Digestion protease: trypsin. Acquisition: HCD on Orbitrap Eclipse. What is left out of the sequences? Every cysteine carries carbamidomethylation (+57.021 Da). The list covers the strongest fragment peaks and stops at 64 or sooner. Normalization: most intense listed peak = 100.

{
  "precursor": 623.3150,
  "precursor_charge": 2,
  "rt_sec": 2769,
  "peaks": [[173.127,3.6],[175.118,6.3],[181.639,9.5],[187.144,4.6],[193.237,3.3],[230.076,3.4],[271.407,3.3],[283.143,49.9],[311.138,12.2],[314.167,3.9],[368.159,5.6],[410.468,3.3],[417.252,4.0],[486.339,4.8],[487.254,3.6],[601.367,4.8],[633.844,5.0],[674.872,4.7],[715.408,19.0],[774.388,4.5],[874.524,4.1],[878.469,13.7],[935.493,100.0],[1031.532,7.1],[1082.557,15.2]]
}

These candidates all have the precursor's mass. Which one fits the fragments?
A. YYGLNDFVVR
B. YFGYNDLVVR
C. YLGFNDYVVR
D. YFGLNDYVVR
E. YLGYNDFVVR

Select B (YFGYNDLVVR).

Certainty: confident, 99%
Annotation: [(175.118, "y1"), (230.076, "int ND"), (283.143, "a2"), (311.138, "b2"), (368.159, "b3"), (486.339, "y4"), (601.367, "y5"), (715.408, "y6"), (878.469, "y7"), (935.493, "y8"), (1082.557, "y9")]